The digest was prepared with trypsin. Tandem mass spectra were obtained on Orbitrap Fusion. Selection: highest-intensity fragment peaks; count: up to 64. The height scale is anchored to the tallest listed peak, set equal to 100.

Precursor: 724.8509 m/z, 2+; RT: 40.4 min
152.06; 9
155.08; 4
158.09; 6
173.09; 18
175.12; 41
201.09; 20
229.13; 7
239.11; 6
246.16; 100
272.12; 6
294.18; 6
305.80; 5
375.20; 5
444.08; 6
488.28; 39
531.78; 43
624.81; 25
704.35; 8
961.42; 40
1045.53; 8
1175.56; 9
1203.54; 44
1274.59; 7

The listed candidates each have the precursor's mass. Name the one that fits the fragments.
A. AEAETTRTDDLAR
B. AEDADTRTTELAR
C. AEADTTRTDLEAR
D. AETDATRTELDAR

Answer: C, AEADTTRTDLEAR.

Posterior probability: 99%
Ion assignments: 246.16: y2, 1203.54: b11, 531.78: y9++, 175.12: y1, 961.42: b9, 488.28: y4, 624.81: y11++, 201.09: b2, 173.09: a2, 1175.56: a11, 1045.53: y9-NH3, 704.35: y6, 1274.59: b12, 229.13: y2-NH3, 272.12: b3, 158.09: y1-NH3, 375.20: y3